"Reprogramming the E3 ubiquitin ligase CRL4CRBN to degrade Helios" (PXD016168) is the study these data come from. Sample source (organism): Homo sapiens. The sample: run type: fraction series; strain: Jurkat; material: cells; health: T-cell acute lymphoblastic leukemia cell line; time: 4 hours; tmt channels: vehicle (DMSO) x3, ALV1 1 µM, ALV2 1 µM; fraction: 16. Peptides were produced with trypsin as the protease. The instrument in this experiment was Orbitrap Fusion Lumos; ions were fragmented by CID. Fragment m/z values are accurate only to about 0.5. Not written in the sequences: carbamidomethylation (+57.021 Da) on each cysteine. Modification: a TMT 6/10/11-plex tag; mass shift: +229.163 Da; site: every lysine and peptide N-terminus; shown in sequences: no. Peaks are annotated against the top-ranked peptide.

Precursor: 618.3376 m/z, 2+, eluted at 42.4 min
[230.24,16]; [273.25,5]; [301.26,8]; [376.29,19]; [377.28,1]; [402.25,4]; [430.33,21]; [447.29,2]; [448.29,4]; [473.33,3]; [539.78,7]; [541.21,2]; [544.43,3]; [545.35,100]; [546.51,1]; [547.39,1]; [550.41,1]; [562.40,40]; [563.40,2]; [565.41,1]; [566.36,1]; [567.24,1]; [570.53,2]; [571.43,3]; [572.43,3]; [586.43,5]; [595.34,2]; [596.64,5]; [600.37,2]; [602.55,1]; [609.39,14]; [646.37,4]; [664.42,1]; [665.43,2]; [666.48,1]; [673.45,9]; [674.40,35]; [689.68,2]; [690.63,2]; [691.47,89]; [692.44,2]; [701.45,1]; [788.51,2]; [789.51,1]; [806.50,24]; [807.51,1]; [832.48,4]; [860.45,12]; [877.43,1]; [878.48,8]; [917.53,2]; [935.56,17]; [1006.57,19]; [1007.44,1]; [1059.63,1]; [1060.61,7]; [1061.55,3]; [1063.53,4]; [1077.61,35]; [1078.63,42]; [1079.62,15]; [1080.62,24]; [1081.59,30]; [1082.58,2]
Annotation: 273.25 a1; 301.26 b1; 376.29 y1; 377.28 y1 13C; 430.33 b2-H2O or y2-NH3; 448.29 b2; 544.43 y3-H2O; 545.35 b3; 546.51 b3 13C; 562.40 y3; 563.40 y3 13C; 609.39 parent-H2O++; 646.37 a4; 673.45 y4-H2O; 674.40 b4; 691.47 y4; 692.44 y4 13C; 788.51 y5; 832.48 a6; 860.45 b6; 917.53 y6-H2O; 935.56 y6
Possible identities:
#1 AM[Oxidation]PEDAK (98%)
Modifications: oxidation on M2
Elemental formula: C47[13C]8H92N10[15N]2O17S
Precursor mass error: -2.2 ppm
Bonds covered: 5 of 6
Neutral mass: 1234.661 Da
Order not shown by the fragments: D5-A6